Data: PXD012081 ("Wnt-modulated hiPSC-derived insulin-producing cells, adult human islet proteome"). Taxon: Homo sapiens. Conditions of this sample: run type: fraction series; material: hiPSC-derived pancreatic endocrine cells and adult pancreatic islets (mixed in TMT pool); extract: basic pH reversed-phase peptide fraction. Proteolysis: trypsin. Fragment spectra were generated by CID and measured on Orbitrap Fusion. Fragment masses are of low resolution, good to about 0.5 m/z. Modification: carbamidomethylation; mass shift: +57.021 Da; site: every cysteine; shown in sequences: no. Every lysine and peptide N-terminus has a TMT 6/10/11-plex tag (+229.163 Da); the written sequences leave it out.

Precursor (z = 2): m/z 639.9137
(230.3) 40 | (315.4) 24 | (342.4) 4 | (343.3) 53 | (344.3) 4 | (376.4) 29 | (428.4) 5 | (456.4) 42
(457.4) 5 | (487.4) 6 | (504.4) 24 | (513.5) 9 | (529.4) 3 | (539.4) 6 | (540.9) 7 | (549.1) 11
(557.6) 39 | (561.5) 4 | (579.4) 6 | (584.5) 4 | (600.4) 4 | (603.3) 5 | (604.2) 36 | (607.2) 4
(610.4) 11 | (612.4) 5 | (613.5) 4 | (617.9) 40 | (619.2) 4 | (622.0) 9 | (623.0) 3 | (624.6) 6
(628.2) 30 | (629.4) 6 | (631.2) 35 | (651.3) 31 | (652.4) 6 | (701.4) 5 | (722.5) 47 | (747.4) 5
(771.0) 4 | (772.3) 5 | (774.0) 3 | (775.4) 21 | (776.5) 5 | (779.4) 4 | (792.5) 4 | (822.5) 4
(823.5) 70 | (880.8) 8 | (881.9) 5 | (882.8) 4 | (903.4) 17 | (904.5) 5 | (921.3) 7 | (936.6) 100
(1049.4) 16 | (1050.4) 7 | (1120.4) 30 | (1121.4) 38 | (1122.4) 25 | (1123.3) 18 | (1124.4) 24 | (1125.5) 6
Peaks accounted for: y6 = 936.6; y5 = 823.5; b1 = 343.3; y4 = 722.5; b2 = 456.4; b3 = 557.6; p-H2O^2 = 631.2; y3 = 651.3; y1 = 376.4; y2 = 504.4; a1 = 315.4; b5 = 775.4; b6 = 903.4; b4-H2O = 610.4; b3-H2O = 539.4; y2-NH3 = 487.4; y3 iso1 = 652.4; b6 iso1 = 904.5; b5 iso1 = 776.5; a2 = 428.4; b2 iso1 = 457.4; a3 = 529.4
Best hit: ILTAFQK
Confidence in the match: almost certain, 99%
Molecular formula: C55[13C]8H105N11[15N]2O14
Precursor error: +1.2 ppm
Matched intensity: 56%
Backbone bonds with an ion: 6 of 6
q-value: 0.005
Protein match: Endoplasmic reticulum resident protein 29 (ERP29, P30040)
Protein's organism: Homo sapiens
Neutral mass: 1277.813 Da
Peptide ends: one end was not made by the enzyme
Stretches of unproven order: none